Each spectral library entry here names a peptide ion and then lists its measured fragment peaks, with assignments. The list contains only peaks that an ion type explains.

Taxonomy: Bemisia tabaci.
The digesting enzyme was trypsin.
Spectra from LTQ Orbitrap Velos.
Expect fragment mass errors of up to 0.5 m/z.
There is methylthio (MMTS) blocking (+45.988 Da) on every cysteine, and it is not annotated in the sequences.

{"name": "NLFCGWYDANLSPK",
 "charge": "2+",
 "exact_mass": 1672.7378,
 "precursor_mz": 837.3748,
 "productMz": [524.12, 540.22, 558.26, 564.22, 581.24, 629.37, 723.84, 739.31, 744.32, 745.40, 750.23, 751.26, 767.24, 828.42, 889.41, 907.37, 908.36, 913.18, 930.27, 931.31, 1093.39, 1094.41, 1098.46, 1099.24, 1116.16, 1150.37, 1151.47, 1299.38, 1300.40, 1326.30, 1343.38, 1344.33, 1413.51, 1430.42, 1431.48, 1446.43, 1447.40],
 "i": [7.7, 4.3, 8.8, 5.7, 4.9, 10.6, 50.1, 6.0, 32.9, 4.6, 21.8, 4.5, 23.6, 9.5, 3.7, 100.0, 18.9, 11.5, 8.5, 6.0, 31.5, 4.6, 5.7, 8.6, 5.5, 64.2, 15.3, 78.0, 23.6, 9.3, 31.1, 10.8, 6.4, 10.1, 10.4, 36.2, 18.4],
 "annotation": ["b4", "y5-H2O", "y5", "b5-NH3", "b5", "y6", "y12++", "a6", "y7", "y7 13C", "b6-NH3", "b6-NH3 13C", "b6", "precursor-H2O++", "y8-H2O", "y8", "y8 13C", "b7-NH3", "b7", "b7 13C", "y9", "y9 13C", "b9-H2O", "b9-NH3", "b9", "y10", "y10 13C", "y11", "y11 13C", "b11-NH3", "b11", "b11 13C", "b12-NH3", "b12", "b12 13C", "y12", "y12 13C"]}
Match confidence: firm, 99%